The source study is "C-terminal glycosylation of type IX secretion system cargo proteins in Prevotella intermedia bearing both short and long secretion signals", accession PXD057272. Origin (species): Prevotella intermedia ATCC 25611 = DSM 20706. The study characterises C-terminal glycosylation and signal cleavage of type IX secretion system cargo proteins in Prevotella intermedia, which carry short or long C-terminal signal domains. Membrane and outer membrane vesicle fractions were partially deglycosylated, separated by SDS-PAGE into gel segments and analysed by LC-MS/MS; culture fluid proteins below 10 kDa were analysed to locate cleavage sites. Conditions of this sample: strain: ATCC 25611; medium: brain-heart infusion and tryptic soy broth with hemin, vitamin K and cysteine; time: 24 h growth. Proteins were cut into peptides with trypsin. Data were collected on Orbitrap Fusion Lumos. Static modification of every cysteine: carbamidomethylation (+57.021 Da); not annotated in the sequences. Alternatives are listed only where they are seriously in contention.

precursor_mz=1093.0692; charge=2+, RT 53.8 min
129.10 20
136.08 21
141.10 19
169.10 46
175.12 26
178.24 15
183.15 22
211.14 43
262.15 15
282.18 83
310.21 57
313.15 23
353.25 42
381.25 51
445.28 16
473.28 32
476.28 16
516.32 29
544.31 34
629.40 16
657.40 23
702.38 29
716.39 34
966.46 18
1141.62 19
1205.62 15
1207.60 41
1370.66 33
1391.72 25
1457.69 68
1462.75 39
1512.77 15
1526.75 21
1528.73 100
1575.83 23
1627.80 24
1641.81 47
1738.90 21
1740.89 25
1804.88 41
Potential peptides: {"APLVYIASYLQM(+31.99)TPETLSR": "strong, 90%"}
Modified residues: dioxidation on M12
Chemical formula: C98H157N23O31S
Calculated mass: 2184.1137 Da
Mass error: +4.7 ppm
Matched intensity: 74%
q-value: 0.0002
Measured neutral mass: 2184.124 Da
Stretches of unproven order: A1-P2, L10-Q11, M12-T13, P14-E15, T16-L17
Ion assignments:
136.08 → Y immonium
141.10 → a2
169.10 → b2
175.12 → y1
183.15 → PL-CO internal
211.14 → PL internal
262.15 → y2
282.18 → b3
310.21 → PLV internal
353.25 → a4
381.25 → b4
473.28 → PLVY internal
476.28 → y4
516.32 → a5
544.31 → b5
629.40 → a6
657.40 → b6
702.38 → y6
966.46 → y8
1207.60 → y10
1370.66 → y11
1457.69 → y12
1528.73 → y13
1641.81 → y14
1804.88 → y15